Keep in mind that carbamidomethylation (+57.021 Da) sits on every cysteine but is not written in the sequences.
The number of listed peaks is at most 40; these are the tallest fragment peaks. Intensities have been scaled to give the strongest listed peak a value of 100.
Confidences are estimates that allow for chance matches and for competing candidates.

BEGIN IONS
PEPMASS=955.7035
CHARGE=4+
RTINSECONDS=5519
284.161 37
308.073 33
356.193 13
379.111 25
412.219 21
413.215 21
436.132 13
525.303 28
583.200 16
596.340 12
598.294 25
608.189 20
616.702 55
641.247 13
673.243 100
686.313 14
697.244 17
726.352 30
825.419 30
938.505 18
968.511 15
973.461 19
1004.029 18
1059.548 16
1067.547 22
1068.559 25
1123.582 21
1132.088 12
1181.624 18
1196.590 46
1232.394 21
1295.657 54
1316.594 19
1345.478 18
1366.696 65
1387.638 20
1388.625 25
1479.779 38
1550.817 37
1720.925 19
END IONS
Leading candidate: M(+15.99)CAGFNCM(+15.99)NNLIVQQASQGLALAVEELVQNAHEK [almost certain]
Monoisotopic mass: 3818.7848 Da
Intensity explained: 64%
From protein: Phosphoglucomutase/phosphomannomutase family protein (EHI_185280, C4M3Z6)
Position in protein: 66-99
Organism: Entamoeba histolytica
Stretches of unproven order: M1-C2, C7-N10, S17-Q18, G19-L20, N30-A31, H32-K34
Ion assignments: 308.073 -> b2, 356.193 -> internal-VQQ, 379.111 -> b3, 413.215 -> y3, 436.132 -> b4, 583.200 -> b5, 598.294 -> y5, 697.244 -> b6, 726.352 -> y6, 825.419 -> y7, 938.505 -> y8, 968.511 -> y18++, 1004.029 -> y19++, 1059.548 -> y20-NH3++, 1067.547 -> y9, 1068.559 -> y9 13C, 1123.582 -> y21-NH3++, 1132.088 -> y21++, 1181.624 -> y22++, 1196.590 -> y10, 1232.394 -> b10, 1295.657 -> y11, 1345.478 -> b11, 1366.696 -> y12, 1479.779 -> y13, 1550.817 -> y14, 1720.925 -> y16

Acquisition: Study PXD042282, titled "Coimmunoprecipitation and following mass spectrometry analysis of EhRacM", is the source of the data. The sample material stems from Entamoeba histolytica HM-1:IMSS. The sample: strain: HM-1:IMSS; material: trophozoites; genotype: empty vector (pEhEx-HA mock); treatment: DSP crosslinking; medium: BIS medium; extract: anti-HA co-immunoprecipitation eluate. Digestion of the proteins employed trypsin. Spectra from Orbitrap Fusion Lumos.